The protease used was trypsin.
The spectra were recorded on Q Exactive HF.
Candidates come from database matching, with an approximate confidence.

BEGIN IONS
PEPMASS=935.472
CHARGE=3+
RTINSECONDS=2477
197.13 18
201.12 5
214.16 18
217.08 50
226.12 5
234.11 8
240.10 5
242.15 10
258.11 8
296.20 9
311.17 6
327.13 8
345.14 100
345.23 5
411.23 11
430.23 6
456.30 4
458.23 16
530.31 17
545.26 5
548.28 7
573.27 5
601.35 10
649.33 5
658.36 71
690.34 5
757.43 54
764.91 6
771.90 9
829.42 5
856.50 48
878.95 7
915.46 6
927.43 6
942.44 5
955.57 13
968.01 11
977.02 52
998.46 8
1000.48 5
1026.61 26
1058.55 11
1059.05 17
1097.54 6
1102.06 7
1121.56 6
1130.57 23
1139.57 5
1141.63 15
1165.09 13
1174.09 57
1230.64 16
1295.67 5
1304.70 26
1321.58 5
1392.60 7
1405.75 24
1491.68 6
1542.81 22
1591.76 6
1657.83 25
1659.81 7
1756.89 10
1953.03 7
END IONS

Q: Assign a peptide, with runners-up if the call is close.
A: SEQISGSYPVVDHTYDAVVVGAGGAGLR (0.99)

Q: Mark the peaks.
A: 345.14: b(3) | 658.36: y(8) | 1174.09: y(24)^2 | 757.43: y(9) | 977.02: y(20)^2 | 217.08: b(2) | 856.50: y(10) | 1026.61: y(12) | 1304.70: y(14) | 1657.83: y(17) | 1405.75: y(15) | 1130.57: y(23)^2 | 1542.81: y(16) | 214.16: int QI-28 | 197.13: int PV | 530.31: y(6) | 1059.05: y(21)^2 isotope | 1230.64: y(25)^2 | 458.23: b(4) | 1141.63: y(13) | 955.57: y(11) | 1165.09: y(24)-18^2 | 411.23: int PVVD | 968.01: y(20)-18^2 | 1058.55: y(21)^2 | 601.35: y(7) | 1756.89: y(18) | 242.15: int QI | 296.20: int PVV | 771.90: y(16)^2 | 327.13: b(3)-18 | 258.11: int EQ | 1102.06: y(22)^2 | 1953.03: y(20) | 878.95: y(18)^2 | 548.28: int PVVDH | 430.23: a(4) | 1121.56: y(23)-18^2 | 201.12: int IS | 545.26: b(5) | 240.10: int EQ-18 | 829.42: y(17)^2 | 345.23: y(3) | 649.33: int PVVDHT

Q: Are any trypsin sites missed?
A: No missed cleavages.

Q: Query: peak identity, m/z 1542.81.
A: The signal at m/z 1542.81 is annotated y(16): the last 16 residues (HTYDAVVVGAGGAGLR), charge 1+.